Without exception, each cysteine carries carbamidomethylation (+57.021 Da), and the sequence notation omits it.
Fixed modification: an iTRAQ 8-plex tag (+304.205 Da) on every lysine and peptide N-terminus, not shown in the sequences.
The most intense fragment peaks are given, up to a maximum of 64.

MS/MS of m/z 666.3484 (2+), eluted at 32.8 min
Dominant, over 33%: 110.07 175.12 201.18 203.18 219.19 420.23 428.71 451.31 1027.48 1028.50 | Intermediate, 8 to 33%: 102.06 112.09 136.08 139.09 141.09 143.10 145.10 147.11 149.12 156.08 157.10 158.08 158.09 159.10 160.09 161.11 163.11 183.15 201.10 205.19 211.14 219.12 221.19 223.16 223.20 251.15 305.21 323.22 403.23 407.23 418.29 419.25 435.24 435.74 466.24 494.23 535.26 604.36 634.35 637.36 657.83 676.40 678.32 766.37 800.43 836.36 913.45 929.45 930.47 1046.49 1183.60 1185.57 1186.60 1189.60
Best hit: NFAYEVER
Certainty: 99%
Precursor error: -0.1 ppm
Intensity explained: 16%
Backbone bonds with an ion: 6 of 7
Protein match: Protein mesh (C7M84_003489, A0A423TMW9)
Residues: 457-464
Taxon: Penaeus vannamei
Observed mass: 1330.682 Da
Peak annotations: {"102.06": "imm E", "112.09": "imm R-NH3", "136.08": "imm Y", "158.09": "y1-NH3", "175.12": "y1", "403.23": "y3", "637.36": "b3", "657.83": "prec-NH3^2+", "766.37": "y6", "800.43": "b4", "913.45": "y7"}

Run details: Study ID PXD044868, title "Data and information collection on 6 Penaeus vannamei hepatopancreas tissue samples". Derived from Penaeus vannamei. Recorded for this sample: material: hepatopancreas; treatment: white spot syndrome virus infection; time: 12 h post infection. Digestion was done with trypsin. Instrument: Q Exactive HF.